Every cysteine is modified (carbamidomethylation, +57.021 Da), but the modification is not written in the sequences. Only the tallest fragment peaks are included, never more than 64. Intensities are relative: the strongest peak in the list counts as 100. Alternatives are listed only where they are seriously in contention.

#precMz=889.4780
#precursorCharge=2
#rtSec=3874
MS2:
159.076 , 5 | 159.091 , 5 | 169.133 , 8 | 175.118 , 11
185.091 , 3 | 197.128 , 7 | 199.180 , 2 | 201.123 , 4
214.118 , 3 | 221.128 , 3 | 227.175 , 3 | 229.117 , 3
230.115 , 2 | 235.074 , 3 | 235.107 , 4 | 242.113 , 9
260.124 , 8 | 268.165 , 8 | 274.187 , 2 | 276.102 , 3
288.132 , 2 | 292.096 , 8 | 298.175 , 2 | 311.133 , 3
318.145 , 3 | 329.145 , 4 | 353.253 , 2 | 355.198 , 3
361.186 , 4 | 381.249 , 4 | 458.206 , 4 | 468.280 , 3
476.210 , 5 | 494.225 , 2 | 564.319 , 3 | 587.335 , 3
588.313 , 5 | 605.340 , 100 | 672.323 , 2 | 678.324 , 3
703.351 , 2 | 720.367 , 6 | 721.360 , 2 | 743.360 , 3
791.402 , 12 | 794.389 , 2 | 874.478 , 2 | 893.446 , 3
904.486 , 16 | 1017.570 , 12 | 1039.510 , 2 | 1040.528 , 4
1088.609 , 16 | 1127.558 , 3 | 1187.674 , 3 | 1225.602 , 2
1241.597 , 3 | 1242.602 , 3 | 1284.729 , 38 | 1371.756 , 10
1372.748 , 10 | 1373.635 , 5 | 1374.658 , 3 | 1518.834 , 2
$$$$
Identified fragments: y1 = 175.118 | y2 = 274.187 | y5 = 605.340 | y6 = 720.367 | y7 = 791.402 | y8 = 904.486 | y9 = 1017.570 | y10 = 1088.609 | y11 = 1187.674 | y12 = 1284.729 | y13 = 1371.756 | y14 = 1518.834 | b2 = 159.076 | b3 = 260.124 | b5 = 494.225 | y5-H2O = 587.335 | y5-NH3 = 588.313 | b3-H2O = 242.113 | b5-H2O = 476.210 | internal-PV-CO = 169.133 | internal-SP = 185.091 | internal-PV = 197.128 | internal-LL-CO = 199.180 | internal-LL = 227.175 | internal-FS = 235.107 | internal-PVA = 268.165 | internal-SPVA = 355.198 | internal-PVAL = 381.249 | y13+i = 1372.748
Sequence: TGTFSPVALLADPSFVR 99%
Calculated mass: 1776.9410 Da | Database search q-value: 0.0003 | Residues the ladder does not order: T1-G2, P13-F15

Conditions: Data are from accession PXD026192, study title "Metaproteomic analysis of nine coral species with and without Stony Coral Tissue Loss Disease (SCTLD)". The proteins had been digested by trypsin. Tandem mass spectra were obtained on Orbitrap Fusion Lumos.